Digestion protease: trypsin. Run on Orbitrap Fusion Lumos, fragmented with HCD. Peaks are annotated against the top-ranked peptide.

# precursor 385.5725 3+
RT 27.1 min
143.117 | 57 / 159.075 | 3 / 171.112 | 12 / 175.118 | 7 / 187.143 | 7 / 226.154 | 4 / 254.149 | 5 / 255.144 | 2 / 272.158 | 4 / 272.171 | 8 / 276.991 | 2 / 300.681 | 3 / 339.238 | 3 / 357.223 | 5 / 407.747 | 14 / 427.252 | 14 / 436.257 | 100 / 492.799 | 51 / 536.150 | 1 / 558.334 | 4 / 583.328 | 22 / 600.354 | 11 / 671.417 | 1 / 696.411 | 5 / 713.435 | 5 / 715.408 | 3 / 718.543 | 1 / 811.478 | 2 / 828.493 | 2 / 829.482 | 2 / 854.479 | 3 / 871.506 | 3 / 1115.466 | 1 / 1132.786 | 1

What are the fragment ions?
175.118 -> y1; 272.171 -> y2; 600.354 -> y5; 300.681 -> y5^2; 713.435 -> y6; 357.223 -> y6^2; 407.747 -> y7^2; 871.506 -> y8; 436.257 -> y8^2; 492.799 -> y9^2; 171.112 -> b2; 255.144 -> y2-NH3; 583.328 -> y5-NH3; 696.411 -> y6-NH3; 854.479 -> y8-NH3; 427.252 -> y8-H2O^2; 143.117 -> a2; 159.075 -> int. GT; 254.149 -> int. IGT-H2O; 272.158 -> int. IGT

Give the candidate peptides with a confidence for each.
1. GLIGTITARPR	almost certain

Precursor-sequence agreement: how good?
Calculation gives m/z 385.5717, hence an error of +2.2 ppm.